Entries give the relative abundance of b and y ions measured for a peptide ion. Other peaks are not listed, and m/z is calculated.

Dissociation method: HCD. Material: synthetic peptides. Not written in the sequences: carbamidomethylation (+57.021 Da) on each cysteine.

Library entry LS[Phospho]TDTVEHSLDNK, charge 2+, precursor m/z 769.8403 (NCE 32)
147.113	24	y1
261.156	100	y2
281.090	3	b2
357.182	31	y6++
376.183	25	y3
421.704	4	y7++
471.238	4	y8++
489.267	17	y4
521.762	18	y9++
576.299	44	y5
579.275	8	y10++
582.253	10	b10++
629.799	12	y11++
713.358	56	y6
842.400	75	y7
941.469	29	y8
1042.516	26	y9
1157.543	16	y10
1258.591	5	y11

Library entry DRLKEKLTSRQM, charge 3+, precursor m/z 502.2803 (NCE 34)
150.058	6	y1
272.135	6	b2
321.682	6	b5++
385.730	58	b6++
432.242	9	y7++
442.272	52	b7++
492.795	9	b8++
513.314	18	b4
521.250	24	y4
614.362	12	b10++
622.298	100	y5
642.357	18	b5
735.382	52	y6
770.452	12	b6
863.477	3	y7

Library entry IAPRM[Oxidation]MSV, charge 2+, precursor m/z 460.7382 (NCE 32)
118.086	7	y1
185.128	31	b2
205.118	10	y2
368.678	11	y6++
404.196	2	y7++
438.282	1	b4
483.194	1	y4
639.295	5	y5
716.358	4	b6
736.348	100	y6
803.390	2	b7
807.385	23	y7

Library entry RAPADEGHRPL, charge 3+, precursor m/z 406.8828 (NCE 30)
163.103	2	b3++
228.146	36	b2
229.155	20	y2
256.135	2	b5++
261.661	25	y4++
290.172	24	y5++
354.693	7	y6++
385.256	25	y3
396.235	29	b4
412.206	3	y7++
495.747	7	b9++
496.251	8	y9++
511.262	100	b5
522.315	27	y4
579.336	45	y5
640.305	8	b6
697.326	15	b7
708.379	14	y6
823.406	8	y7
894.443	3	y8

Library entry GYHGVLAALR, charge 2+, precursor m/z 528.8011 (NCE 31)
175.119	8	y1
288.203	2	y2
314.166	1	b6++
358.151	22	b3
359.240	3	y3
415.172	9	b4
418.759	100	y8++
430.277	8	y4
500.290	5	y9++
514.241	6	b5
543.361	17	y5
627.325	2	b6
642.430	12	y6
698.362	1	b7
699.451	64	y7
769.399	3	b8
836.510	7	y8

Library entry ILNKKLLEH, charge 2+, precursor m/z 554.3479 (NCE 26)
156.077	100	y1
227.175	10	b2
285.119	8	y2
341.218	6	b3
441.264	32	y7++
497.806	29	y8++
511.287	9	y4
597.408	4	b5
639.382	15	y5
767.477	10	y6
823.576	6	b7
881.520	25	y7

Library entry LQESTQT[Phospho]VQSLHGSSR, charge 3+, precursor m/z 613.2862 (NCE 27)
175.119	8	y1
242.150	100	b2
371.193	25	b3
372.193	13	y7++
406.204	28	y4
436.223	14	y8++
458.225	7	b4
485.757	14	y9++
543.263	26	y5
576.264	16	y10++
640.293	9	y11++
656.347	7	y6
690.817	23	y12++
734.333	63	y13++
743.379	26	y7
798.854	78	y14++
871.438	44	y8
970.506	12	y9

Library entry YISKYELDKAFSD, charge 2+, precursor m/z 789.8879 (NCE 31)
134.045	7	y1
221.077	77	y2
277.155	98	b2
364.187	34	b3
368.145	37	y3
439.182	5	y4
492.282	21	b4
567.277	44	y5
570.800	10	b9++
606.319	47	b10++
608.298	36	y10++
651.814	100	y11++
655.345	41	b5
679.853	46	b11++
682.304	38	y6
708.356	21	y12++
723.369	19	b12++
784.388	32	b6
795.388	39	y7
897.472	20	b7
924.431	53	y8
1012.499	36	b8
1087.494	85	y9
1140.594	18	b9
1211.631	28	b10
1215.589	16	y10
1302.621	79	y11
1358.699	5	b11

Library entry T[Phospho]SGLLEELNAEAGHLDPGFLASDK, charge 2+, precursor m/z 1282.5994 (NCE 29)
147.113	2	y1
262.140	2	y2
349.172	10	y3
420.209	12	y4
533.293	8	y5
680.361	2	y6
737.383	2	y7
808.372	2	b15++
821.397	1	y16++
834.436	100	y8
877.939	2	y17++
942.460	5	y18++
949.463	14	y9
1006.982	5	y19++
1062.547	7	y10
1063.524	8	y20++
1120.066	3	y21++
1148.576	5	y22++
1192.092	6	y23++
1199.605	5	y11
1256.627	11	y12
1327.664	8	y13
1456.707	4	y14
1527.744	4	y15
1615.736	3	b15
1641.787	2	y16
1754.871	2	y17

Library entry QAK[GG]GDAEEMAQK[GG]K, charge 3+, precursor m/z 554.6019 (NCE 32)
147.113	20	y1
200.103	10	b2
294.677	7	y4++
360.197	10	y5++
389.251	40	y2
442.241	21	b3
517.309	33	y3
588.346	100	y4
685.326	10	b6
719.387	59	y5
731.851	9	y11++
814.369	10	b7
848.429	32	y6
943.412	12	b8

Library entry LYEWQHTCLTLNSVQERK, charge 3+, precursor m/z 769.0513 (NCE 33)
147.113	10	y1
277.155	56	b2
303.214	16	y2
373.711	9	y6++
406.197	21	b3
430.733	9	y7++
487.275	8	y8++
559.740	4	b8++
560.315	37	y4
659.383	25	y5
666.806	8	b10++
724.880	10	y12++
746.416	48	y6
793.409	53	y13++
860.458	100	y7
950.478	23	y15++
973.543	38	y8
1015.000	28	y16++
1074.590	30	y9
1096.531	14	y17++
1118.472	13	b8
1187.674	16	y10
1231.556	8	b9
1347.705	14	y11
1448.753	14	y12

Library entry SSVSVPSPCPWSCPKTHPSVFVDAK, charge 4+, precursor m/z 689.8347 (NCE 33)
147.113	21	y1
175.071	26	b2
218.150	52	y2
274.140	9	b3
333.177	13	y3
361.172	14	b4
431.737	4	y8++
432.245	13	y4
460.240	3	b5
579.314	13	y5
619.310	12	y16+++
663.364	9	y12++
672.654	12	y17+++
705.005	27	y18+++
743.380	9	y13++
765.414	4	y7
766.366	13	y20+++
786.896	11	y14++
862.467	39	y8
879.403	4	b16++
879.935	9	y15++
901.408	3	b9
928.462	100	y16++
996.459	4	b18++
999.526	10	y9
1008.477	13	y17++
1057.003	25	y18++
1100.573	14	y10
1325.721	11	y12

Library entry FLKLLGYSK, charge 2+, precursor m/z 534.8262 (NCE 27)
147.113	9	y1
234.145	13	y2
261.160	30	b2
389.255	6	b3
397.208	3	y3
404.750	61	y7++
454.230	23	y4
461.292	24	y8++
502.339	16	b4
567.314	32	y5
615.423	10	b5
672.444	2	b6
680.398	64	y6
808.493	100	y7
835.508	5	b7
921.577	10	y8
922.540	9	b8

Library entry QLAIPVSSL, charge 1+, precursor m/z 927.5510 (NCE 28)
242.150	14	b2
306.166	6	y3
313.187	34	b3
426.271	15	b4
502.287	100	y5
523.324	1	b5
615.371	8	y6
622.392	3	b6
709.424	1	b7
796.456	1	b8